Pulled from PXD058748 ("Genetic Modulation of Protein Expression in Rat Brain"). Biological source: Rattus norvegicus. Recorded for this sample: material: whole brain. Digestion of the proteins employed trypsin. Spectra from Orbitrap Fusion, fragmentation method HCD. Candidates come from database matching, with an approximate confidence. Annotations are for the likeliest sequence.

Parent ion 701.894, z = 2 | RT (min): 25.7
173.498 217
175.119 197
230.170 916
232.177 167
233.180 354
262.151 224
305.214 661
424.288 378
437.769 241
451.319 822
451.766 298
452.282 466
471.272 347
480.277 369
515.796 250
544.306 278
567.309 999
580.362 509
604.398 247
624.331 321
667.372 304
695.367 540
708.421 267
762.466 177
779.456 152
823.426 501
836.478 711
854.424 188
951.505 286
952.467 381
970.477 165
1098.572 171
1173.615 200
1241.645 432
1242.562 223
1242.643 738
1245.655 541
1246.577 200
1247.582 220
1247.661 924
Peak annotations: y1 (451.319) | y2 (580.362) | y3 (708.421) | y4 (779.456) | y5 (836.478) | y6 (951.505) | b1 (452.282) | b2 (567.309) | b3 (624.331) | b4 (695.367) | b5 (823.426) | b6 (952.467) | a1 (424.288) | a4 (667.372) | tag ion (305.214)
Peptide candidates:
1) (tmtpro)-FDGAQEK(tmtpro) (99%)
Elemental formula: C50[13C]14H101N11[15N]4O19; Calculated monoisotopic mass: 1401.7749 Da; Intensity explained: 47%; Cleavages seen: 6 of 6; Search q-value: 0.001; Organism: Rattus norvegicus; Stretches of unproven order: none